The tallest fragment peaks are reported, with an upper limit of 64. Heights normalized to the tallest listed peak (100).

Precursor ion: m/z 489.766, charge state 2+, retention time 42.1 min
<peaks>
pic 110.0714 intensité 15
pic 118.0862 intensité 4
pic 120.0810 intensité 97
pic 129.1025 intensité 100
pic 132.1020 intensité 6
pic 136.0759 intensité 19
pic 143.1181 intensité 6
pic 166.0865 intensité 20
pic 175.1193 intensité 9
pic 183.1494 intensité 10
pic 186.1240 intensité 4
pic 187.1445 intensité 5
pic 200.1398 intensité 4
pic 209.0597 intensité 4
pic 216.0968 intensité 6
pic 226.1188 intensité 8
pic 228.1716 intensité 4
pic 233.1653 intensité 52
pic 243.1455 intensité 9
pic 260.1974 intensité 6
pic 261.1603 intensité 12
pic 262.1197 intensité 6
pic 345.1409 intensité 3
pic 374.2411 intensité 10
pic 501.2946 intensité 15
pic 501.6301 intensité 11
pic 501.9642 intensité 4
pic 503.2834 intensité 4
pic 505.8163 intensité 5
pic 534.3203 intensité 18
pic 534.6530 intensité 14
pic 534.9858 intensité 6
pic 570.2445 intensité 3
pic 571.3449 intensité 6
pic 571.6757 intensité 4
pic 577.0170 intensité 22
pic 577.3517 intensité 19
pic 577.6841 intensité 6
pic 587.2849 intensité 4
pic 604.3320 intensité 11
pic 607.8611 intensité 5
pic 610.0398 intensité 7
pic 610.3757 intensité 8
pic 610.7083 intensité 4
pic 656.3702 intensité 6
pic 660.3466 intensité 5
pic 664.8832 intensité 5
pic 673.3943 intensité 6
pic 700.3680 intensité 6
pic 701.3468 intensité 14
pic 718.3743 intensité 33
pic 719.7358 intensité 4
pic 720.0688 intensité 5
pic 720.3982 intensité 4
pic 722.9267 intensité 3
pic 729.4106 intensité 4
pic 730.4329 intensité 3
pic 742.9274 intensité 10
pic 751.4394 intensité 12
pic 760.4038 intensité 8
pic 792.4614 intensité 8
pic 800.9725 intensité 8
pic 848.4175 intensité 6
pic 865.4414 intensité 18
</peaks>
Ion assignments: 120.0810 imm(F), 233.1653 a2, 718.3743 y6, 865.4414 y7, 701.3468 y6-NH3, 261.1603 b2, 604.3320 y5, 374.2411 y3, 700.3680 y6-H2O, 132.1020 y1, 848.4175 y7-NH3, 260.1974 y2, 503.2834 y4, 587.2849 b5-H2O, 345.1409 int NTE
Potential peptides:
1. LFNTENKL: firm, 99%
Elemental formula: C44H71N11O14; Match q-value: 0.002; Protein match: Isopentenyl-diphosphate Delta-isomerase 1 (IDI1, Q13907); Protein's organism: Homo sapiens; Order taken from the database: none

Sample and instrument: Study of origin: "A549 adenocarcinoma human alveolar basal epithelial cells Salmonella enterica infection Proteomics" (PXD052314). Species in the dataset: Escherichia coli and Homo sapiens. Experimental condition: strain: A549; material: cells. Enzyme: none (no digestion step). Note that the data were acquired on Orbitrap Exploris 480 with HCD fragmentation.